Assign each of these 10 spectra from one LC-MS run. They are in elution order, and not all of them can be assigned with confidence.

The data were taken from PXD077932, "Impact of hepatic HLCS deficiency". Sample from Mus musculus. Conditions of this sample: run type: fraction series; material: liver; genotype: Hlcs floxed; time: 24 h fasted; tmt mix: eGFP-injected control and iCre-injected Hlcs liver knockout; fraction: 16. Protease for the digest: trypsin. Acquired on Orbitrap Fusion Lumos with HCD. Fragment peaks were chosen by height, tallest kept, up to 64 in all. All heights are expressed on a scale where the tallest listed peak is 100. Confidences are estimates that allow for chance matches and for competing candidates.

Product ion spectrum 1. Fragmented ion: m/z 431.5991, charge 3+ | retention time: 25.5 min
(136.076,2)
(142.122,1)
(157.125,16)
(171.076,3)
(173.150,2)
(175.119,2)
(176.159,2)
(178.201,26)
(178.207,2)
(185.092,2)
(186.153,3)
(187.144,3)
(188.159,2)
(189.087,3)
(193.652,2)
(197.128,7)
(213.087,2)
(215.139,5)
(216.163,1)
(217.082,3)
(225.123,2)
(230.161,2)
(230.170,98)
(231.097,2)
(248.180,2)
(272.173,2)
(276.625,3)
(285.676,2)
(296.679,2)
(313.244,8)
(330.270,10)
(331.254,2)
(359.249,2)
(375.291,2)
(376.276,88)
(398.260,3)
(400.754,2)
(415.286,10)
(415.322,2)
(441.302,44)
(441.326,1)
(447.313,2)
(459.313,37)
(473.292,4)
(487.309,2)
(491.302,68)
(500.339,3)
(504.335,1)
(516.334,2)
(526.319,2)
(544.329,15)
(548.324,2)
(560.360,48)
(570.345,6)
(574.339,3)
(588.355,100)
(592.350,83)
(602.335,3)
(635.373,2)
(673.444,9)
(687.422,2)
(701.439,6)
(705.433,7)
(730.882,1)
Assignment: K[+229.1629]TEITDK[+229.1629] (more likely than not, 75%)
Fragment matches: 187.14: int IT-CO, 189.09: int TD-CO, 197.13: int IT-H2O, 213.09: int TE-H2O, 215.14: int IT, 217.08: int TD, 230.16: b2++, 230.17: whole tag, 231.10: int TE, 285.68: b3-H2O++, 296.68: y3++, 330.27: a1, 359.25: y1-NH3, 376.28: y1, 441.30: b2-H2O, 459.31: b2, 473.29: y2-H2O, 491.30: y2, 560.36: a3, 570.35: b3-H2O, 574.34: y3-H2O, 588.36: b3, 592.35: y3, 673.44: a4, 687.42: y4-H2O, 701.44: b4, 705.43: y4

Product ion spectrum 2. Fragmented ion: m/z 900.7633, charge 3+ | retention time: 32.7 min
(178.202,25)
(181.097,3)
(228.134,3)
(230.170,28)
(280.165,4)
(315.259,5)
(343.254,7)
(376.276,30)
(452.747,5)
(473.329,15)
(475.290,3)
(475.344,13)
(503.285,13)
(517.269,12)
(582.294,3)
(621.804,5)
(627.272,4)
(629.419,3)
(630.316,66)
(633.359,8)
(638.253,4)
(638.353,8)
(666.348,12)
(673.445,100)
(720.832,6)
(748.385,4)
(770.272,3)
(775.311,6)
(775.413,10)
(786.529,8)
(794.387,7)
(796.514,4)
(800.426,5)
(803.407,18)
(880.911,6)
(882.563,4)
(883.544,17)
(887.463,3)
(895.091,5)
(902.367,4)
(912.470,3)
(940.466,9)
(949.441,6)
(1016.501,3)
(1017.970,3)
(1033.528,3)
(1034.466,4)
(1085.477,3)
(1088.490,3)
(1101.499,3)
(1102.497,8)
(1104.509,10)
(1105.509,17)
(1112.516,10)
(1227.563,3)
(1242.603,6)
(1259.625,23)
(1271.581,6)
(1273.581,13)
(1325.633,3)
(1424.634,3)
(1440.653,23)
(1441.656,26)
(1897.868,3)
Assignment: [+229.1629]-IC[+57.0215]YHHGDNVDPEERDC[+57.0215]PK[+229.1629] picked at isotope +1 (almost certain, 99%)
Fragment matches: 230.17: whole tag, 315.26: a1, 343.25: b1, 376.28: y1, 452.75: y5++, 473.33: y2, 475.29: a2, 503.29: b2, 517.27: y6++, 621.80: y8-NH3++, 627.27: int PEERD, 630.32: y8++, 633.36: y3, 638.35: a3, 666.35: b3, 720.83: b10++, 748.39: y4, 775.41: a4, 794.39: y11++, 803.41: b4, 887.46: y5-NH3, 912.47: a5, 940.47: b5, 1016.50: y6-NH3, 1033.53: y6, 1112.52: b7, 1242.60: y8-NH3, 1259.63: y8, 1325.63: b9, 1440.65: b10, 1441.66: b10 13C

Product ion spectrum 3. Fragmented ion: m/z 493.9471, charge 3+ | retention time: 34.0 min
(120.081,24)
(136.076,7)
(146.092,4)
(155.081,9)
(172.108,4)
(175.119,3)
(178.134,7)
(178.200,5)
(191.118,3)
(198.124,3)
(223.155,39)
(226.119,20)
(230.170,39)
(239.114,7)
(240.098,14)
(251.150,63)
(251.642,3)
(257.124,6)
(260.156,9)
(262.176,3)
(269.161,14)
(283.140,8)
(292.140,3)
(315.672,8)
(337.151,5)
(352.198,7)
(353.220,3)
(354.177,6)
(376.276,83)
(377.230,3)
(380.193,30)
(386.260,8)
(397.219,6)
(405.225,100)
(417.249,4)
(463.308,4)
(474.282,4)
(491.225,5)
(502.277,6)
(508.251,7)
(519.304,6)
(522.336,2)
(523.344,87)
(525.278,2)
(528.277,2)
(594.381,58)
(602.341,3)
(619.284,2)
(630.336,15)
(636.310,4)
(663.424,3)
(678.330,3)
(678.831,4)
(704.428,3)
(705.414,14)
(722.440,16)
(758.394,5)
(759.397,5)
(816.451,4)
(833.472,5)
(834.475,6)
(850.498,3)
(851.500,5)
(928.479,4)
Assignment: HLPGPQQQAFK[+229.1629] (almost certain, 99%)
Fragment matches: 120.08: imm(F), 155.08: int PG, 198.12: int PQ-CO, 223.16: a2, 226.12: int PQ, 230.17: whole tag, 251.15: b2, 251.64: b5++, 257.12: int QQ, 262.18: y2++, 283.14: int GPQ, 315.67: b6++, 354.18: int PQQ, 376.28: y1, 377.23: a4, 380.19: int PGPQ, 405.23: b4, 474.28: a5, 502.28: b5, 508.25: int PGPQQ, 523.34: y2, 594.38: y3, 602.34: a6, 630.34: b6, 636.31: int PGPQQQ, 704.43: y4-H2O, 705.41: y4-NH3, 722.44: y4, 758.39: b7, 833.47: y5-NH3, 850.50: y5

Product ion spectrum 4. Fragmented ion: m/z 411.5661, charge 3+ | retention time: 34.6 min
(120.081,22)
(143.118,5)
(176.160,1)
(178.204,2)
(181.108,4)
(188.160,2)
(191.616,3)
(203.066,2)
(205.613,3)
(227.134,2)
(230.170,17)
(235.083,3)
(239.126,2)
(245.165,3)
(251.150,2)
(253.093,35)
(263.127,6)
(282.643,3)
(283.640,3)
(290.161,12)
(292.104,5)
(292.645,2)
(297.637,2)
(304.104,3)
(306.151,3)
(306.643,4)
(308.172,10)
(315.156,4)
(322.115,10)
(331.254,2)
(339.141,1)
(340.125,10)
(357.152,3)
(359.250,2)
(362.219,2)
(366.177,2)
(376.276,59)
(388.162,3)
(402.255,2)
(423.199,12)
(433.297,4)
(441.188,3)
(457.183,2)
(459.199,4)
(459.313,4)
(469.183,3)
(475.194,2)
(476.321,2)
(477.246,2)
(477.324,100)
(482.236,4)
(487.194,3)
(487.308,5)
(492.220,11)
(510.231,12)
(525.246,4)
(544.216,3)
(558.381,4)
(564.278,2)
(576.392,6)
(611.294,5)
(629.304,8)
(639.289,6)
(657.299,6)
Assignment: GIHDSFVTK[+229.1629] (almost certain, 99%)
Fragment matches: 120.08: imm(F), 143.12: a2, 203.07: int DS, 230.17: whole tag, 251.15: int IH, 253.09: int HD, 290.16: b3-H2O, 308.17: b3, 322.12: int HDS-H2O, 340.13: int HDS, 359.25: y1-NH3, 366.18: int IHD, 376.28: y1, 423.20: b4, 459.31: y2-H2O, 477.32: y2, 482.24: a5, 487.19: int HDSF, 492.22: b5-H2O, 510.23: b5, 558.38: y3-H2O, 576.39: y3, 629.30: a6, 639.29: b6-H2O, 657.30: b6

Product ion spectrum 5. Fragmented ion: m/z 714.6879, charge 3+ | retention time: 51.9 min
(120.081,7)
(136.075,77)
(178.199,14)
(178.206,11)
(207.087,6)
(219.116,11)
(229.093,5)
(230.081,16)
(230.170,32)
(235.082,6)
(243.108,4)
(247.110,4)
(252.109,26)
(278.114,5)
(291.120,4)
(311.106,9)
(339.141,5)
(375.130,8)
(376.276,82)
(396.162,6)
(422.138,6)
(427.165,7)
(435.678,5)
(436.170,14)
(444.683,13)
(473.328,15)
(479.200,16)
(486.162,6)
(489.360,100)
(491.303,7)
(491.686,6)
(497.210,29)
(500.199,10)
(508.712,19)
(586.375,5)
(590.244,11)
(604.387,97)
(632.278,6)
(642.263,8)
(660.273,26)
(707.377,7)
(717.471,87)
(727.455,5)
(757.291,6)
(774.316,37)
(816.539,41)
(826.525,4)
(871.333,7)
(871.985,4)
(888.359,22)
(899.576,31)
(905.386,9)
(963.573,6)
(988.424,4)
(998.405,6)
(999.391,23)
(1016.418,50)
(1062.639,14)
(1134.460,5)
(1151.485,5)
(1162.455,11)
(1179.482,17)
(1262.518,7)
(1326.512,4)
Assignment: HNSGTYNNQYM[+15.9949]VLDLK[+229.1629] (almost certain, 99%)
Fragment matches: 136.08: imm(Y), 219.12: int M[+15.9949]V-CO, 229.09: int NN, 230.17: whole tag, 235.08: b2-NH3, 243.11: int NQ, 247.11: int M[+15.9949]V, 252.11: b2, 278.11: int YN, 311.11: int YM[+15.9949], 339.14: b3, 376.28: y1, 396.16: b4, 435.68: b8-H2O++, 436.17: b8-NH3++, 444.68: b8++, 479.20: b5-H2O, 489.36: y2, 497.21: b5, 500.20: b9-NH3++, 508.71: b9++, 586.38: y3-H2O, 590.24: b10++, 604.39: y3, 632.28: a6, 642.26: b6-H2O, 660.27: b6, 717.47: y4, 757.29: b7-NH3, 774.32: b7, 816.54: y5, 871.33: b8-NH3, 888.36: b8, 899.58: y6-CH4SO, 963.57: y6, 988.42: a9, 998.41: b9-H2O, 999.39: b9-NH3, 1016.42: b9, 1062.64: y7-CH4SO, 1151.49: a10, 1162.46: b10-NH3, 1179.48: b10, 1262.52: b11-CH4SO, 1326.51: b11

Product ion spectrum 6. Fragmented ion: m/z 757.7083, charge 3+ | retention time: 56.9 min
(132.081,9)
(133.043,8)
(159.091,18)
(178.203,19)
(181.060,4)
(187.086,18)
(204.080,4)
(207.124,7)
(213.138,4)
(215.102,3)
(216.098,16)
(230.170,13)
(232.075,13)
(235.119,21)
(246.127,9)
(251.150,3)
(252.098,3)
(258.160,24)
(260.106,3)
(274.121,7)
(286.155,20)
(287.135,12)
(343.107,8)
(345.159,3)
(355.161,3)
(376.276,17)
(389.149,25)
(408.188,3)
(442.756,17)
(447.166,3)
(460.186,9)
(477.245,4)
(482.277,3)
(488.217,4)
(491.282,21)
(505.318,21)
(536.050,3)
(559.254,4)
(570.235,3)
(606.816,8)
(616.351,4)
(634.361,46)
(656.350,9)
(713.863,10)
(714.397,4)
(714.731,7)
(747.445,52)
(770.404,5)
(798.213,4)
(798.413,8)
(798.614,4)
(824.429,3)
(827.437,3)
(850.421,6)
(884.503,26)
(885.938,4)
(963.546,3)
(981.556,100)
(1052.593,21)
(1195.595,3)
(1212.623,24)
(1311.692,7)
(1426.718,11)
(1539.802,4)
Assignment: VWSQAC[+57.0215]LDVC[+57.0215]APHLEEK[+229.1629] (almost certain, 99%)
Fragment matches: 133.04: imm(C(cam)), 159.09: imm(W), 204.08: int AC[+57.0215]-CO, 207.12: int PH-CO, 215.10: int DV, 216.10: int SQ, 230.17: whole tag, 232.08: int AC[+57.0215], 235.12: int PH, 246.13: int C[+57.0215]L-CO, 251.15: int HL, 258.16: a2, 260.11: int VC[+57.0215], 274.12: int C[+57.0215]L, 286.16: b2, 287.14: int SQA, 345.16: int AC[+57.0215]L, 376.28: y1, 389.15: int C[+57.0215]LD, 442.76: y5++, 447.17: int SQAC[+57.0215], 460.19: int AC[+57.0215]LD, 477.25: int PHLE, 482.28: y6-H2O++, 488.22: int C[+57.0215]LDV, 491.28: y6++, 505.32: y2, 606.82: y8++, 616.35: y3-H2O, 634.36: y3, 656.35: y9++, 713.86: y10++, 747.45: y4, 770.40: y11++, 850.42: y12++, 884.50: y5, 885.94: y13++, 963.55: y6-H2O, 981.56: y6, 1052.59: y7, 1195.60: y8-NH3, 1212.62: y8, 1311.69: y9, 1426.72: y10, 1539.80: y11

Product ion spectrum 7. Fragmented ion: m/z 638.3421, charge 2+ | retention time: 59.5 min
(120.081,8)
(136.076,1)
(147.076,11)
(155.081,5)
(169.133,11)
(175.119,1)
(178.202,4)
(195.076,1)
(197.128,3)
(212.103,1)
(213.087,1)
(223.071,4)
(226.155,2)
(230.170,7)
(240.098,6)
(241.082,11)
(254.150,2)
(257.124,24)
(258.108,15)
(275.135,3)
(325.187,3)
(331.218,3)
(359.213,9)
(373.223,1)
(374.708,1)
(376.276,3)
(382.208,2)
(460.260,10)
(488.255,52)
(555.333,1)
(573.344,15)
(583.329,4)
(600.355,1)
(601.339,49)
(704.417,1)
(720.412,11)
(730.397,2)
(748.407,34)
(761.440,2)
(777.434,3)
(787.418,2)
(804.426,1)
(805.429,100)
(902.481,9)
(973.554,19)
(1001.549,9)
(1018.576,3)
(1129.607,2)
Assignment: [+229.1629]-EEIFGPVQQ (almost certain, 99%)
Fragment matches: 120.08: imm(F), 147.08: y1, 155.08: int GP, 169.13: int PV-CO, 197.13: int PV, 230.17: whole tag, 254.15: int GPV, 257.12: y2-H2O, 258.11: y2-NH3, 275.14: y2, 325.19: int PVQ, 331.22: a1, 359.21: b1, 382.21: int GPVQ, 460.26: a2, 488.26: b2, 573.34: a3, 583.33: b3-H2O, 601.34: b3, 720.41: a4, 730.40: b4-H2O, 748.41: b4, 777.43: a5, 787.42: b5-H2O, 805.43: b5, 902.48: b6, 973.55: a7, 1001.55: b7, 1129.61: b8

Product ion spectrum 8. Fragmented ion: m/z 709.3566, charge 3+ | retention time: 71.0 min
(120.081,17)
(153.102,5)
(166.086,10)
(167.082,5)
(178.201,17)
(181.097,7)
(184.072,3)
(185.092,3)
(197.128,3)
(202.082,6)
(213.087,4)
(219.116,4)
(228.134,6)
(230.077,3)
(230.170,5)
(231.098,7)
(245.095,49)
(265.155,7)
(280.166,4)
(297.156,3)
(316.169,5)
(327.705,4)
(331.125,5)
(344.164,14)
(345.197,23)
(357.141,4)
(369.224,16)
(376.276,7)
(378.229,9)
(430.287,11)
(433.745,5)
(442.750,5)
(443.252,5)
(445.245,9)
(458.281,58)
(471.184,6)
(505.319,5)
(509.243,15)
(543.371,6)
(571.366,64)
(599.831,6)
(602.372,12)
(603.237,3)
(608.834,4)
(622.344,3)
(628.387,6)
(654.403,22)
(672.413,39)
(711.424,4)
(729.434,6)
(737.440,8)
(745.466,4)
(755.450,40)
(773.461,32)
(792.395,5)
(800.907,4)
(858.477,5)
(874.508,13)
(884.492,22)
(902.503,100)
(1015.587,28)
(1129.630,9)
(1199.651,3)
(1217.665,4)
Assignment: [+229.1629]-DIITTELNSATDNPM[+15.9949]VF (highly likely, 95%)
Fragment matches: 120.08: imm(F), 166.09: y1, 184.07: int NS-H2O, 202.08: int NS, 213.09: int TE-H2O, 228.13: int LN, 230.08: int DN, 230.17: whole tag, 231.10: int TE, 245.10: int PM[+15.9949], 265.16: y2, 331.13: int TDN, 344.16: int PM[+15.9949]V, 345.20: b1, 430.29: a2, 445.25: y4-CH4SO, 458.28: b2, 509.24: y4, 543.37: a3, 571.37: b3, 654.40: b4-H2O, 672.41: b4, 745.47: a5, 755.45: b5-H2O, 773.46: b5, 874.51: a6, 884.49: b6-H2O, 902.50: b6, 1015.59: b7, 1129.63: b8

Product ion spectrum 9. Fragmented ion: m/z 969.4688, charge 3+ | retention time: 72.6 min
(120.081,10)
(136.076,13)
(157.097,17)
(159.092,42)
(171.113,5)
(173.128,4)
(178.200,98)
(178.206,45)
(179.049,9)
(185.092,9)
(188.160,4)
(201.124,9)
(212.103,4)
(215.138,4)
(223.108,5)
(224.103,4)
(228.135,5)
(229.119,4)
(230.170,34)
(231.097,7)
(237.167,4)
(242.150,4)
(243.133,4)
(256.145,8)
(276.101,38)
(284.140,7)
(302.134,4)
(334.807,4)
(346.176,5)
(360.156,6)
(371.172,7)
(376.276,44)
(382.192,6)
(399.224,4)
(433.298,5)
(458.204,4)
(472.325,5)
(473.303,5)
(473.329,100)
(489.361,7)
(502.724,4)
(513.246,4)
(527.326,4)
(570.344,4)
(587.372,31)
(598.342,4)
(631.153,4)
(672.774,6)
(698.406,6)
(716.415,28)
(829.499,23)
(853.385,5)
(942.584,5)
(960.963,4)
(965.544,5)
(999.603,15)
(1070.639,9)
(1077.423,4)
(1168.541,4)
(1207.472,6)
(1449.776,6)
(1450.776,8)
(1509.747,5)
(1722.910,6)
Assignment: SPWSMDENLM[+15.9949]HISYEAGILENPK[+229.1629] (about even, 50%); SPWSM[+15.9949]DENLMHISYEAGILENPK[+229.1629] (about even, 45%)
These differ only in where the modification sits.
Fragment matches (best match): 136.08: imm(Y), 157.10: a2, 159.09: imm(W), 171.11: int GI, 173.13: int IS-CO, 185.09: b2, 201.12: int IS, 212.10: int NP, 215.14: int LE-CO, 228.14: int NL, 230.17: whole tag, 237.17: y2++, 242.15: int AGI, 243.13: int LE, 256.15: int PW-CO, 284.14: int PW, 371.17: b3, 376.28: y1, 458.20: b4, 473.33: y2, 570.34: y3-NH3, 587.37: y3, 672.77: b11++, 698.41: y4-H2O, 716.42: y4, 829.50: y5, 942.58: y6, 999.60: y7, 1070.64: y8, 1207.47: b10, 1449.78: y11, 1450.78: y11 13C

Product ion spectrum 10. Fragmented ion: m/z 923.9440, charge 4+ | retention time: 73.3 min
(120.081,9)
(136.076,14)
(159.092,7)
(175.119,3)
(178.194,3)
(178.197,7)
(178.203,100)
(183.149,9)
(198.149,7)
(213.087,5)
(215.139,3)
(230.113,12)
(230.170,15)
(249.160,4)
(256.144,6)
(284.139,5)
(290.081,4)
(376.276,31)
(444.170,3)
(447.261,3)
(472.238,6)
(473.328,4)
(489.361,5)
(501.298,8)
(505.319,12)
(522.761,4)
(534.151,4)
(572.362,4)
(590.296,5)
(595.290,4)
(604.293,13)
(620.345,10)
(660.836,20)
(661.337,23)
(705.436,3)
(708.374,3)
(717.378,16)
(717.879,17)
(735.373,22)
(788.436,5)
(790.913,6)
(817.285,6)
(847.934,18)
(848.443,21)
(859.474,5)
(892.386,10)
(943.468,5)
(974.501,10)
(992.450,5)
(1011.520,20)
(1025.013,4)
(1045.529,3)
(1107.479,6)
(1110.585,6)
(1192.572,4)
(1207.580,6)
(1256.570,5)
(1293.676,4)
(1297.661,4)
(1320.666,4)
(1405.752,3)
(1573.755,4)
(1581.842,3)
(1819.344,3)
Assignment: [+229.1629]-RDPETDTYILFNPWC[+57.0215]EEDAVYLDDEK[+229.1629] picked at isotope +1 (almost certain, 99%)
Fragment matches: 120.08: imm(F), 136.08: imm(Y), 159.09: imm(W), 213.09: int DP, 230.17: whole tag, 256.14: int PW-CO, 284.14: int PW, 290.08: int C[+57.0215]E, 376.28: y1, 444.17: int PWC[+57.0215], 447.26: int AVYL, 472.24: b6++, 501.30: b2, 505.32: y2, 522.76: b7++, 534.15: int C[+57.0215]EED, 595.29: b8-H2O++, 604.29: b8++, 620.35: y3, 660.84: b9++, 661.34: b9++ 13C, 708.37: b10-H2O++, 717.38: b10++, 717.88: b10++ 13C, 735.37: y4, 790.91: b11++, 817.29: int PWC[+57.0215]EED, 847.93: b12++, 943.47: b6, 1011.52: y6, 1110.59: y7, 1207.58: b8, 1320.67: b9